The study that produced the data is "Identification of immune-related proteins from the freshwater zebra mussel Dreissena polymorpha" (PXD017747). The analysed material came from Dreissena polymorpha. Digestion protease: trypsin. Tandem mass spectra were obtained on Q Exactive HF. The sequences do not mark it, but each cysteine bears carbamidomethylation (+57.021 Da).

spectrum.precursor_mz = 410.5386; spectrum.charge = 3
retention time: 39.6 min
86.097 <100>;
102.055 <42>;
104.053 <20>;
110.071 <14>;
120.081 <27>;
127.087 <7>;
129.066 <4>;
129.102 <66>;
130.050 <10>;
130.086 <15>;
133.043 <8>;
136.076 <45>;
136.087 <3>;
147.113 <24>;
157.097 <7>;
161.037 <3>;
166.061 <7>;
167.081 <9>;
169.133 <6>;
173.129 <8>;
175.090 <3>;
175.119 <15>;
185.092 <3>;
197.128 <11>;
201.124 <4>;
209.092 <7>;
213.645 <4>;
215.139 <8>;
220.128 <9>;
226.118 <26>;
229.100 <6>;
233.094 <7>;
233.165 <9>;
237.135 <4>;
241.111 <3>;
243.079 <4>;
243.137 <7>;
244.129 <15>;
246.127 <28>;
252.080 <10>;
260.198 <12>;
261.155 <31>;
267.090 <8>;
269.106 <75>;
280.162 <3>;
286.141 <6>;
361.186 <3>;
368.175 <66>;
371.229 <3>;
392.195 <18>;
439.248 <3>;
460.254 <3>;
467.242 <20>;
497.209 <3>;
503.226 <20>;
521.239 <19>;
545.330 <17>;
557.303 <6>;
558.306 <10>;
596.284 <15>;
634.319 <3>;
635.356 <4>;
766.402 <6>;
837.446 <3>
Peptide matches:
- MHVVEIEMNK	0.99
PTMs: none; Elemental formula: C52H88N14O16S2; Calculated monoisotopic mass: 1228.5944 Da; Matched intensity: 59%; Protein: Myosin motor domain-containing protein (DPMN_026642, A0A9D4RDQ0); Protein's organism: Dreissena polymorpha; Order not shown by the fragments: M1-H2
Peak annotations: 147.113 [y1] | 261.155 [y2] | 392.195 [y3] | 521.239 [y4] | 634.319 [y5] | 269.106 [b2] | 368.175 [b3] | 467.242 [b4] | 596.284 [b5] | 129.102 [y1-H2O] | 130.086 [y1-NH3] | 244.129 [y2-NH3] | 503.226 [y4-H2O] | 241.111 [a2] | 439.248 [a4] | 237.135 [HV internal] | 86.097 [immonium L/I] | 102.055 [immonium E] | 104.053 [immonium M] | 110.071 [immonium H]